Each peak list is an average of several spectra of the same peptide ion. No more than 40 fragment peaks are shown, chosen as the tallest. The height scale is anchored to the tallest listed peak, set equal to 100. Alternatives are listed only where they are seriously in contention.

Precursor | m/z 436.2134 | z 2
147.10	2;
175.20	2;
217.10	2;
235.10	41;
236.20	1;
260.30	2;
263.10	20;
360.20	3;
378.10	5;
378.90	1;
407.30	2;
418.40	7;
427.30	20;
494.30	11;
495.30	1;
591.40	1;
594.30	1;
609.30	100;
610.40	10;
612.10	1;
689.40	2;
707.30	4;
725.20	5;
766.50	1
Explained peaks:
ion	m/z
y1	147.10
y3	407.30
y4	494.30
y5	609.30
b2	263.10
b3	378.10
b6	725.20
b3-H2O	360.20
b6-H2O	707.30
a2	235.10
precursor-H2O++	427.30
y4 isotope	495.30
y5 isotope	610.40
Call: DFDSFLK (0.99)
PTMs: none
Calculated mass: 870.4123 Da
Explained intensity: 91%
Residues whose order the peaks leave open: D1-F2, F5-L6

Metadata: Taxon: Schizosaccharomyces pombe. The method of fragmentation was CID. Fragment masses are of low resolution, good to about 0.5 m/z.